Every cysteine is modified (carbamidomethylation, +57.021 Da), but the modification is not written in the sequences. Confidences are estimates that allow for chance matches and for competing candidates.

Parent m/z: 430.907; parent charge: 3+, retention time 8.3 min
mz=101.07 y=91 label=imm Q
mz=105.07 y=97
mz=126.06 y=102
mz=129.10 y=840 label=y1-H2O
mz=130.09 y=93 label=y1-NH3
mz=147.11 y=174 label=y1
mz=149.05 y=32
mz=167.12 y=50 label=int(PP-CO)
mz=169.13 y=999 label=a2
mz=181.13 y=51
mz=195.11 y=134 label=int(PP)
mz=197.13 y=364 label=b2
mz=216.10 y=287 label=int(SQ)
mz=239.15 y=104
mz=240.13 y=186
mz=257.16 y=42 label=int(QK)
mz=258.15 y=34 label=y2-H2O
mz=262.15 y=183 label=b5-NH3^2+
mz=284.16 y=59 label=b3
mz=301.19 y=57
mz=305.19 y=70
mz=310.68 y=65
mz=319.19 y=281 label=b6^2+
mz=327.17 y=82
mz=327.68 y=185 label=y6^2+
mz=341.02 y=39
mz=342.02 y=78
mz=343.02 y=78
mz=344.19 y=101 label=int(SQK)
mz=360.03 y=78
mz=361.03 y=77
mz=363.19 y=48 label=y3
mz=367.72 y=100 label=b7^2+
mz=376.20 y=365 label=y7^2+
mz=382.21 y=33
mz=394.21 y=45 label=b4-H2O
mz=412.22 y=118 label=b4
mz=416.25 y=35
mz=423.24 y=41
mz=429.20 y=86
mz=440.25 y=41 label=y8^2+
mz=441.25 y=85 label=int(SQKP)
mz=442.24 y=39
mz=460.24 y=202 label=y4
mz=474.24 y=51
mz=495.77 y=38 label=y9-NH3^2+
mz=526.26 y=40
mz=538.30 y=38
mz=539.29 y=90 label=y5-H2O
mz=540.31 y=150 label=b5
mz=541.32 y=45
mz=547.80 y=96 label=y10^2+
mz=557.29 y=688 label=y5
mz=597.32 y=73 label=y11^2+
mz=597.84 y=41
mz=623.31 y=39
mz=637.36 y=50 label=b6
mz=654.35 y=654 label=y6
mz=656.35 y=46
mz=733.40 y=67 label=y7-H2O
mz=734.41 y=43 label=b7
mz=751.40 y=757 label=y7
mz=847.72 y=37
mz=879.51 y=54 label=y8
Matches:
* PVSQKPPPPSEK, probability 99%
Elemental formula: C58H95N15O18 | Matched intensity: 81% | Bonds covered: 10 of 11 | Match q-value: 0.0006 | Taxon: Homo sapiens | Observed mass: 1289.699 Da

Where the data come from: The sample material stems from Homo sapiens. Sample conditions: strain: HEK293; material: cells; genotype: BAG3-FLAG + empty Myc vector; extract: anti-FLAG immunoprecipitate, BAG3 gel band, trypsin digest. Proteins were subjected to digestion with trypsin. The fragmentation method was HCD, and the measurements were made on Q Exactive.